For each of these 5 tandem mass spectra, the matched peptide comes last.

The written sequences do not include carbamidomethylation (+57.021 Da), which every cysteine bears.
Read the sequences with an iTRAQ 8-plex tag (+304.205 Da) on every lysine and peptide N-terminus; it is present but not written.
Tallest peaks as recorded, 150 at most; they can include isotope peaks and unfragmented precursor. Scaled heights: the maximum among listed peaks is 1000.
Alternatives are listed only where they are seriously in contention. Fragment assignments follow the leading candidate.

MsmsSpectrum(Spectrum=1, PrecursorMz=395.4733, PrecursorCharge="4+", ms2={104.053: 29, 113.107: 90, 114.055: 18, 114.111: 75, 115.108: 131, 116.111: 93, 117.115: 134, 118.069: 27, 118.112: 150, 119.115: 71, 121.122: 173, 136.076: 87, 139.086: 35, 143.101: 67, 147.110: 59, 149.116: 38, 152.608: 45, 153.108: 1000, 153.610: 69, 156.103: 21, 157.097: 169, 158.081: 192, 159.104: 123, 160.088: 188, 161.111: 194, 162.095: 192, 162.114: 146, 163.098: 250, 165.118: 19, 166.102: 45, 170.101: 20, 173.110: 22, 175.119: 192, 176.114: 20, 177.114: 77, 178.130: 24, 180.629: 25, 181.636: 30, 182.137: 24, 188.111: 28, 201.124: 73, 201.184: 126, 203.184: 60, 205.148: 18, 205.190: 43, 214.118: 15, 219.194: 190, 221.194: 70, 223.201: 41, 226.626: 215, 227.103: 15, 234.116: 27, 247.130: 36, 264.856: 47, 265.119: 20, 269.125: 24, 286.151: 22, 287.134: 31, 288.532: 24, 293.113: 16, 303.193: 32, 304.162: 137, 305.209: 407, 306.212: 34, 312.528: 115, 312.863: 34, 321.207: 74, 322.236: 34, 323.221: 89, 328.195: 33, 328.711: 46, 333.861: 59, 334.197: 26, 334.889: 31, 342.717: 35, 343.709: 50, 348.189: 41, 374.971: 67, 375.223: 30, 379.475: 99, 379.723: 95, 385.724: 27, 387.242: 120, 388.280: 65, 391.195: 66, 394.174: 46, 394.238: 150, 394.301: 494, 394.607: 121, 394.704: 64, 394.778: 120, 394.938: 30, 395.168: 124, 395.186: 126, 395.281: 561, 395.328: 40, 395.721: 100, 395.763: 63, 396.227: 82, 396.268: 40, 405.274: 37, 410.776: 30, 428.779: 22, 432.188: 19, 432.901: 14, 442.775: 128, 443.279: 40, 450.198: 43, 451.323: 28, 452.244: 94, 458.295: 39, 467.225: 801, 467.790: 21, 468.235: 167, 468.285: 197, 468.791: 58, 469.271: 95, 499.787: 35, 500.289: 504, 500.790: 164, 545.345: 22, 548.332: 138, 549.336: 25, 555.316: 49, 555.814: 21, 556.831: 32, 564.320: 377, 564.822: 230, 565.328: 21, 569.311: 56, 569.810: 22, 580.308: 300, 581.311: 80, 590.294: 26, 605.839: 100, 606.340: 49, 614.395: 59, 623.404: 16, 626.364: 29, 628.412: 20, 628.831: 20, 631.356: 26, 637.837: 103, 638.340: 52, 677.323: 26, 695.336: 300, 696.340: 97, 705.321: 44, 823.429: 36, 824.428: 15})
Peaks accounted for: 175.119 -> y(1); 304.162 -> y(2); 467.225 -> y(3); 234.116 -> y(3)^2; 580.308 -> y(4); 695.336 -> y(5); 564.320 -> y(6)^2; 452.244 -> b(1); 442.775 -> b(2)^2; 500.289 -> b(3)^2; 556.831 -> b(4)^2; 286.151 -> y(2)-18; 287.134 -> y(2)-17; 450.198 -> y(3)-17; 677.323 -> y(5)-18; 555.316 -> y(6)-18^2; 379.475 -> precursor-64^4; 104.053 -> Imm-M; 136.076 -> Imm-Y; 113.107 -> reporter ion; 114.111 -> reporter ion; 115.108 -> reporter ion; 116.111 -> reporter ion; 117.115 -> reporter ion; 118.112 -> reporter ion; 119.115 -> reporter ion; 121.122 -> reporter ion; 379.723 -> precursor-64^4 isotope; 443.279 -> b(2)^2 isotope; 500.790 -> b(3)^2 isotope; 555.814 -> y(6)-18^2 isotope; 564.822 -> y(6)^2 isotope; 565.328 -> y(6)^2 2nd isotope; 581.311 -> y(4) isotope; 696.340 -> y(5) isotope
Best candidate: M[Oxidation]KDIYER [high, 99%]
Modifications: oxidation on M1; Share of listed intensity explained: 34%; Organism: Phaeodactylum tricornutum

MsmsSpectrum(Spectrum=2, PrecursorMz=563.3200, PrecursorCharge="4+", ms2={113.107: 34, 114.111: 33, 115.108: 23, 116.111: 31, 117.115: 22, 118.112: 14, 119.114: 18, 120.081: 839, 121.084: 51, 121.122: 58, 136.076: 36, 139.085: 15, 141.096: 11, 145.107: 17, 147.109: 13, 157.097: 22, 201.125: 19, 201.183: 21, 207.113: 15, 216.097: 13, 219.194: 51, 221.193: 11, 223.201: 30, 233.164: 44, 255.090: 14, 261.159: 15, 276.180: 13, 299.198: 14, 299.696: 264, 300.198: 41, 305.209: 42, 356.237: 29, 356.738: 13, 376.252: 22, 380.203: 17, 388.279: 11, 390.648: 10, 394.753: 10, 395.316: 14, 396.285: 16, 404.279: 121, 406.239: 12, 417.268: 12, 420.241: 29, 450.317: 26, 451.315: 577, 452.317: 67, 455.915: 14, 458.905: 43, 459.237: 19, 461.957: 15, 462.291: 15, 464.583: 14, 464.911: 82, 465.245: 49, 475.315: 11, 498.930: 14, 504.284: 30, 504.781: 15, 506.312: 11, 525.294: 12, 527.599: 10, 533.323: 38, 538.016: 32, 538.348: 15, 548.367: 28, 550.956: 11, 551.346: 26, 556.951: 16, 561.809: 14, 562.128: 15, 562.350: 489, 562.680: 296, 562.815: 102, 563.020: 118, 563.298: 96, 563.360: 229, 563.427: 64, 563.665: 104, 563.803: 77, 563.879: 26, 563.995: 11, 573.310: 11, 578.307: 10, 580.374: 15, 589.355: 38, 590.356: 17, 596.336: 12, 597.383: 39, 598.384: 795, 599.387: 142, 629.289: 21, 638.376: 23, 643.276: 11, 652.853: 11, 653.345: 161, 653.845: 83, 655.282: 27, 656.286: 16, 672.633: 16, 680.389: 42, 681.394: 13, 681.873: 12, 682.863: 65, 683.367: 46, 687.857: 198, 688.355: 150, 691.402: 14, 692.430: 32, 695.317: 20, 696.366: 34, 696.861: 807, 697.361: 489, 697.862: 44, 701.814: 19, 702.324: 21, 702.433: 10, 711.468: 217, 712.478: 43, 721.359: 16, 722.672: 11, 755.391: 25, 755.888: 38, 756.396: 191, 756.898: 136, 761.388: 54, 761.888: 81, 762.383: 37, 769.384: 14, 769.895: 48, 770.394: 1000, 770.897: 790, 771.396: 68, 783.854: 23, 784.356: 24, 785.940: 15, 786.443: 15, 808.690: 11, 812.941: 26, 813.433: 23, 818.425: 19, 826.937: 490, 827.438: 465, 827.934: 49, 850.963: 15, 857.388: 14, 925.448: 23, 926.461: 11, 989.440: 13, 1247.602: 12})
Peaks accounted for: 451.315 -> y(1); 598.384 -> y(2); 299.696 -> y(2)^2; 711.468 -> y(3); 356.237 -> y(3)^2; 785.940 -> y(11)^2; 404.279 -> b(1); 551.346 -> b(2); 680.389 -> b(3); 504.284 -> b(6)^2; 653.345 -> b(9)^2; 696.861 -> b(10)^2; 770.394 -> b(11)^2; 826.937 -> b(12)^2; 580.374 -> y(2)-18; 691.402 -> y(9)-18^2; 687.857 -> b(10)-18^2; 761.388 -> b(11)-18^2; 761.888 -> b(11)-17^2; 818.425 -> b(12)-17^2; 233.164 -> internal FL-28; 261.159 -> internal FL; 305.209 -> cleaved tag; 113.107 -> reporter ion; 114.111 -> reporter ion; 115.108 -> reporter ion; 116.111 -> reporter ion; 117.115 -> reporter ion; 118.112 -> reporter ion; 119.114 -> reporter ion; 121.122 -> reporter ion; 300.198 -> y(2)^2 isotope; 356.738 -> y(3)^2 isotope; 452.317 -> y(1) isotope; 504.781 -> b(6)^2 isotope; 599.387 -> y(2) isotope; 653.845 -> b(9)^2 isotope; 681.394 -> b(3) isotope; 688.355 -> b(10)-18^2 isotope; 697.361 -> b(10)^2 isotope; 697.862 -> b(10)^2 2nd isotope; 712.478 -> y(3) isotope; 762.383 -> b(11)-17^2 isotope; 770.897 -> b(11)^2 isotope; 771.396 -> b(11)^2 2nd isotope; 786.443 -> y(11)^2 isotope; 827.438 -> b(12)^2 isotope; 827.934 -> b(12)^2 2nd isotope
Best candidate: VFEGNRPSNSFLFK [high, 99%]
Modifications: only the fixed ones; Share of listed intensity explained: 63%; Organism: Phaeodactylum tricornutum

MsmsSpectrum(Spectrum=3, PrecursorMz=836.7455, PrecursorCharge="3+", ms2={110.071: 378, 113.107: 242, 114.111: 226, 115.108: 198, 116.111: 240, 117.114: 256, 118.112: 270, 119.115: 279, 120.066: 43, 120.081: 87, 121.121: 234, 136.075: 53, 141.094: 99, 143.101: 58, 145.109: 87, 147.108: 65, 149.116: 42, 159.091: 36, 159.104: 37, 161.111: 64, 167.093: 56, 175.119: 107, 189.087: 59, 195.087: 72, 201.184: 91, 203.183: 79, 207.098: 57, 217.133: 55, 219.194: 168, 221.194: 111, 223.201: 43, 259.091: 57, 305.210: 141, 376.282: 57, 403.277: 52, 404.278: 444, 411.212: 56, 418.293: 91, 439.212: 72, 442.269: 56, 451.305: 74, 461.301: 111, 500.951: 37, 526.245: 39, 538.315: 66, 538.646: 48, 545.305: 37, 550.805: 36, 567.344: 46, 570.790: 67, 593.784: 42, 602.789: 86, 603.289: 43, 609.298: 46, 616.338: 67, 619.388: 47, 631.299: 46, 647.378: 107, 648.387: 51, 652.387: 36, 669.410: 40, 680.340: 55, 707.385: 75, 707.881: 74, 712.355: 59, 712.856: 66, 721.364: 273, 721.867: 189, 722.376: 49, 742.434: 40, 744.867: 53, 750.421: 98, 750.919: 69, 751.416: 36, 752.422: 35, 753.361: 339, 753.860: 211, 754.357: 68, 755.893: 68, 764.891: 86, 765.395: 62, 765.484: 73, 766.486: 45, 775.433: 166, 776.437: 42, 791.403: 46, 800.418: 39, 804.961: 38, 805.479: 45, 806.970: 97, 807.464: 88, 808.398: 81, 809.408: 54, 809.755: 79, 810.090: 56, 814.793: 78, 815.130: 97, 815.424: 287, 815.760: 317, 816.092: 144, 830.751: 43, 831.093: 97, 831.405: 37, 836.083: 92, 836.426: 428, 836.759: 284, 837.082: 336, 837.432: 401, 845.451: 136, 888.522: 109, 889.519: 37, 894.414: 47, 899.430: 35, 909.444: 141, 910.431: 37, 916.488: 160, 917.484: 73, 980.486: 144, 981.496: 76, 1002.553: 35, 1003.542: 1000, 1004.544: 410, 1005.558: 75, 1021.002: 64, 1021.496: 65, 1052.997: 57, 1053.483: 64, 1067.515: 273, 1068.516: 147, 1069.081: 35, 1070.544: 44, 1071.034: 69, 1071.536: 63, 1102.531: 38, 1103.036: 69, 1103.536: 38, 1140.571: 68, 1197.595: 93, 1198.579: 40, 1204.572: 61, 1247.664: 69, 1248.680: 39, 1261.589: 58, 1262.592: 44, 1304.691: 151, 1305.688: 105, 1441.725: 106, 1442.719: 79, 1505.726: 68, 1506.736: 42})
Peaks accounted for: 175.119 -> y(1); 609.298 -> y(5); 680.340 -> y(6); 808.398 -> y(7); 909.444 -> y(8); 980.486 -> y(9); 1067.515 -> y(10); 1204.572 -> y(11); 602.789 -> y(11)^2; 1261.589 -> y(12); 631.299 -> y(12)^2; 1505.726 -> y(14); 753.361 -> y(14)^2; 1052.997 -> y(19)^2; 404.278 -> b(1); 461.301 -> b(2); 647.378 -> b(3); 775.433 -> b(4); 888.522 -> b(5); 1003.542 -> b(6); 1247.664 -> b(8); 1304.691 -> b(9); 1441.725 -> b(10); 764.891 -> b(11)^2; 800.418 -> b(12)^2; 545.305 -> y(5)-64; 616.338 -> y(6)-64; 845.451 -> y(8)-64; 916.488 -> y(9)-64; 1140.571 -> y(11)-64; 570.790 -> y(11)-64^2; 593.784 -> y(11)-18^2; 1197.595 -> y(12)-64; 721.364 -> y(14)-64^2; 1021.002 -> y(19)-64^2; 712.856 -> b(10)-17^2; 755.893 -> b(11)-18^2; 791.403 -> b(12)-18^2; 376.282 -> a(1); 619.388 -> a(3); 815.424 -> precursor-64^3; 830.751 -> precursor-18^3; 831.093 -> precursor-17^3; 836.759 -> precursor^3; 167.093 -> internal GH-28; 195.087 -> internal GH; 110.071 -> Imm-H; 159.091 -> Imm-W; 305.210 -> cleaved tag; 113.107 -> reporter ion; 114.111 -> reporter ion; 115.108 -> reporter ion; 116.111 -> reporter ion; 117.114 -> reporter ion; 118.112 -> reporter ion; 119.115 -> reporter ion; 121.121 -> reporter ion; 603.289 -> y(11)^2 isotope; 648.387 -> b(3) isotope; 721.867 -> y(14)-64^2 isotope; 753.860 -> y(14)^2 isotope; 754.357 -> y(14)^2 2nd isotope; 765.395 -> b(11)^2 isotope; 776.437 -> b(4) isotope; 809.408 -> y(7) isotope; 815.760 -> precursor-64^3 isotope; 816.092 -> precursor-64^3 2nd isotope; 889.519 -> b(5) isotope; 917.484 -> y(9)-64 isotope; 981.496 -> y(9) isotope; 1004.544 -> b(6) isotope; 1021.496 -> y(19)-64^2 isotope; 1068.516 -> y(10) isotope; 1262.592 -> y(12) isotope; 1305.688 -> b(9) isotope; 1442.719 -> b(10) isotope; 1506.736 -> y(14) isotope
Best candidate: VGWQLDPFGHSATQASLM[Oxidation]SR [fairly high, 90%]
Modifications: oxidation on M18; Share of listed intensity explained: 67%; Organism: Phaeodactylum tricornutum

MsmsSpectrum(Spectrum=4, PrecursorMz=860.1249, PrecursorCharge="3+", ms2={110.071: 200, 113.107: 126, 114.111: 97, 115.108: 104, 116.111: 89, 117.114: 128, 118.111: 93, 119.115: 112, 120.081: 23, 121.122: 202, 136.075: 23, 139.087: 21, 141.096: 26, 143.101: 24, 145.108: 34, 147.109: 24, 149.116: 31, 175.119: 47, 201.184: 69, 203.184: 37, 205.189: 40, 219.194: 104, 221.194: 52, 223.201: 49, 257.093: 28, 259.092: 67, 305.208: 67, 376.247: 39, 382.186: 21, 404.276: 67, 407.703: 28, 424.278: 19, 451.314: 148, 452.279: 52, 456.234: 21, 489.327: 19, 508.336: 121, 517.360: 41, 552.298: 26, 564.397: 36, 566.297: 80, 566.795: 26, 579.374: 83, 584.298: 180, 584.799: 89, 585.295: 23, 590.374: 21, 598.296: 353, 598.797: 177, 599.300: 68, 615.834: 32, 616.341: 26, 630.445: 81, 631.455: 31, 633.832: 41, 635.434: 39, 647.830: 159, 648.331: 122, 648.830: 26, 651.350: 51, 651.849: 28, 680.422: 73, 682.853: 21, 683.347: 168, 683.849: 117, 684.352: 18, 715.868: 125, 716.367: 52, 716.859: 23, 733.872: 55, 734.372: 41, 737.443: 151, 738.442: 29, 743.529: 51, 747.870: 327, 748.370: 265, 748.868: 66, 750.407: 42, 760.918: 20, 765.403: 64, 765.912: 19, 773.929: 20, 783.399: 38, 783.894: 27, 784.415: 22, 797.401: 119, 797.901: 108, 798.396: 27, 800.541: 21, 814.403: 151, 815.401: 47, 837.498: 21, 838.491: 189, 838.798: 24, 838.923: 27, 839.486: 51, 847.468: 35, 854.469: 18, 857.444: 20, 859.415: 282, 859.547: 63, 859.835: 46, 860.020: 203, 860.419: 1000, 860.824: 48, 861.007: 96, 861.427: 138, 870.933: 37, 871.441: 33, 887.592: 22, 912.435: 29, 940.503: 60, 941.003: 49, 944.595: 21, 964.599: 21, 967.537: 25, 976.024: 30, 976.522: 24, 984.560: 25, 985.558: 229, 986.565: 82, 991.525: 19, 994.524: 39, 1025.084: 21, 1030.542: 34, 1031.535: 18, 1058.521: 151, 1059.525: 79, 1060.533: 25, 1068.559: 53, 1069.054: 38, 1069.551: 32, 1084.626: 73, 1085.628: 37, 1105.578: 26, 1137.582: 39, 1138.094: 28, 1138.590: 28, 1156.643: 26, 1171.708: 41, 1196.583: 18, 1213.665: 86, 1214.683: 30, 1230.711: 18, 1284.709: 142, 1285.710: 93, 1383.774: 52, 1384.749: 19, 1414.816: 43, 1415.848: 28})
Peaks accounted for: 451.314 -> y(1); 508.336 -> y(2); 579.374 -> y(3); 680.422 -> y(4); 737.443 -> y(5); 838.491 -> y(6); 985.558 -> y(7); 1084.626 -> y(8); 1213.665 -> y(9); 1284.709 -> y(10); 1383.774 -> y(11); 760.918 -> y(12)^2; 452.279 -> b(1); 814.403 -> b(4); 1058.521 -> b(6); 598.296 -> b(7)^2; 647.830 -> b(8)^2; 683.347 -> b(9)^2; 747.870 -> b(10)^2; 797.401 -> b(11)^2; 870.933 -> b(12)^2; 750.407 -> b(4)-64; 994.524 -> b(6)-64; 382.186 -> internal PFH; 110.071 -> Imm-H; 113.107 -> reporter ion; 114.111 -> reporter ion; 115.108 -> reporter ion; 116.111 -> reporter ion; 117.114 -> reporter ion; 118.111 -> reporter ion; 119.115 -> reporter ion; 121.122 -> reporter ion; 598.797 -> b(7)^2 isotope; 599.300 -> b(7)^2 2nd isotope; 648.331 -> b(8)^2 isotope; 648.830 -> b(8)^2 2nd isotope; 683.849 -> b(9)^2 isotope; 684.352 -> b(9)^2 2nd isotope; 738.442 -> y(5) isotope; 748.370 -> b(10)^2 isotope; 748.868 -> b(10)^2 2nd isotope; 797.901 -> b(11)^2 isotope; 798.396 -> b(11)^2 2nd isotope; 815.401 -> b(4) isotope; 871.441 -> b(12)^2 isotope; 986.565 -> y(7) isotope; 1059.525 -> b(6) isotope; 1060.533 -> b(6) 2nd isotope; 1085.628 -> y(8) isotope; 1285.710 -> y(10) isotope
Best candidate: FM[Oxidation]SQPFHVAEVFTGTAGK [high, 99%]
Modifications: oxidation on M2; Share of listed intensity explained: 51%; Organism: Phaeodactylum tricornutum

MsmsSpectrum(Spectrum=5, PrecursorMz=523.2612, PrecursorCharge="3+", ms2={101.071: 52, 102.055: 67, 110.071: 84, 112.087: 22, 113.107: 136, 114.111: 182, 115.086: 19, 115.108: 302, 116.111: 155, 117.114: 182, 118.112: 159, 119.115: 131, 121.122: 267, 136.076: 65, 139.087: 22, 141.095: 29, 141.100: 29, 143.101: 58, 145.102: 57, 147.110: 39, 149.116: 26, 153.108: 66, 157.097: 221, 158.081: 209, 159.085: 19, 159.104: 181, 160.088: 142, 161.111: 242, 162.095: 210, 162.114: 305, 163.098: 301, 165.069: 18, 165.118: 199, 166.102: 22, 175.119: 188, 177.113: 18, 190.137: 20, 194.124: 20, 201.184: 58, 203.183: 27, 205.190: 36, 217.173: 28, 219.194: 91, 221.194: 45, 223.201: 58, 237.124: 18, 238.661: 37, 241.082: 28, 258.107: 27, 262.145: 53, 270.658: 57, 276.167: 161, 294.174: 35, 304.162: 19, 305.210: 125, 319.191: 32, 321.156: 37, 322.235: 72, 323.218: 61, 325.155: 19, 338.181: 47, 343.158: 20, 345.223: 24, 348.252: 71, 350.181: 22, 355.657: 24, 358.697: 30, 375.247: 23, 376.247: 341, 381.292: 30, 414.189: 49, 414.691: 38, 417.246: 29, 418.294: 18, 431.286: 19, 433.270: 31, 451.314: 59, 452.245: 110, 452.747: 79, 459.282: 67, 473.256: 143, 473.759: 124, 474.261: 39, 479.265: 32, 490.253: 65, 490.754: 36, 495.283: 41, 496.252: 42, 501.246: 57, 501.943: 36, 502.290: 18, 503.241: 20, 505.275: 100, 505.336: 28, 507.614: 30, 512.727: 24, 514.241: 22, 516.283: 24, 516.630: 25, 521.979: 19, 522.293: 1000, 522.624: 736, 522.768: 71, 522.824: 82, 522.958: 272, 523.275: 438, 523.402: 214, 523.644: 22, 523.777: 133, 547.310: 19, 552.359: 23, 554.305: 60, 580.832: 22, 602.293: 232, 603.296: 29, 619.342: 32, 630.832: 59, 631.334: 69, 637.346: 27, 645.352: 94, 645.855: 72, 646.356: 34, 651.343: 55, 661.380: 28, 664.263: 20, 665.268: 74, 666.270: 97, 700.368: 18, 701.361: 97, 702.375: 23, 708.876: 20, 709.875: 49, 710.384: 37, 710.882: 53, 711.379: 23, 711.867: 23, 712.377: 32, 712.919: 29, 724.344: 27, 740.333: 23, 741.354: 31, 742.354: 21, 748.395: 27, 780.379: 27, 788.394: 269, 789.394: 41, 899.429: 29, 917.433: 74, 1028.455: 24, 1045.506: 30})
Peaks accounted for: 175.119 -> y(1); 338.181 -> y(2); 501.246 -> y(3); 602.293 -> y(4); 701.361 -> y(5); 788.394 -> y(6); 917.433 -> y(7); 1045.506 -> y(8); 376.247 -> b(1); 651.343 -> b(3); 780.379 -> b(4); 321.156 -> y(2)-17; 899.429 -> y(7)-18; 514.241 -> y(8)-18^2; 505.275 -> b(2)-18; 348.252 -> a(1); 101.071 -> Imm-Q; 102.055 -> Imm-E; 112.087 -> Imm-R-17; 136.076 -> Imm-Y; 305.210 -> cleaved tag; 113.107 -> reporter ion; 114.111 -> reporter ion; 115.108 -> reporter ion; 116.111 -> reporter ion; 117.114 -> reporter ion; 118.112 -> reporter ion; 119.115 -> reporter ion; 121.122 -> reporter ion; 603.296 -> y(4) isotope; 789.394 -> y(6) isotope
Best candidate: AM[Oxidation]QESVTYYR [high, 99%]
Modifications: oxidation on M2; Share of listed intensity explained: 28%; Organism: Phaeodactylum tricornutum

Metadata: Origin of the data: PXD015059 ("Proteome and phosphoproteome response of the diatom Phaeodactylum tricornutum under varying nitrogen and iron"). The sample was obtained from Phaeodactylum tricornutum. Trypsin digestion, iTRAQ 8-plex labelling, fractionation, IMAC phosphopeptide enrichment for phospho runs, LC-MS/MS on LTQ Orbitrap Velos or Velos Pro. Protein cleavage by trypsin. Spectrometer: LTQ Orbitrap Velos.